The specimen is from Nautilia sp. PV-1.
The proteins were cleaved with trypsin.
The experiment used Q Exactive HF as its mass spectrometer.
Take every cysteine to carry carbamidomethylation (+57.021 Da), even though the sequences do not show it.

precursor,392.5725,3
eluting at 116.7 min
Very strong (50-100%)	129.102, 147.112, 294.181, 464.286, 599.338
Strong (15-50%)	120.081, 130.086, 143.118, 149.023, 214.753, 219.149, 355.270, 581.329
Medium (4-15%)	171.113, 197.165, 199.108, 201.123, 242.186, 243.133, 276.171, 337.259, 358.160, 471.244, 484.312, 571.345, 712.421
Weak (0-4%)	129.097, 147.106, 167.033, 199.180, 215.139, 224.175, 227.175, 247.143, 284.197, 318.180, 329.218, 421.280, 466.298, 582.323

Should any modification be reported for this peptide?
No modification to report.

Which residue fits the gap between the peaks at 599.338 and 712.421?
Observed difference: 113.083. Matching residue: leucine or isoleucine (L/I). Residue mass: 113.084.

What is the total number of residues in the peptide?
A total of 10 residues.

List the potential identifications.
KLLEDIAVFK (confidence 99%)

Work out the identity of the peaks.
y1 +K (147.11) | y2 +F (294.18) | y4 +AV (464.29) | b2 +KL (242.19) | b3 +L (355.27) | b4 +E (484.31) | b5 +D (599.34) | b6 +I (712.42) | y1-H2O (129.10) | y1-NH3 (130.09) | y2-H2O (276.17) | b2-H2O (224.18) | b3-H2O (337.26) | b4-H2O (466.30) | b5-H2O (581.33) | a5 (571.35) | internal AV-CO (143.12) | internal AV (171.11) | internal LL-CO (199.18) | internal LE-CO (215.14) | internal VF-CO (219.15) | internal LL (227.18) | internal LE (243.13) | internal VF (247.14) | internal IAV (284.20) | internal AVF (318.18) | internal LED (358.16) | internal LLED (471.24) | imm F (120.08)

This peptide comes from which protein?
Rubrerythrin subfamily (NAMH_1225, B9L5I0, Nautilia profundicola), residues 29 to 38.

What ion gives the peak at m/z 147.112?
That's y1 at m/z 147.112, in other words the last residue (K), charge 1+.

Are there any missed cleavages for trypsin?
1 found, after K1.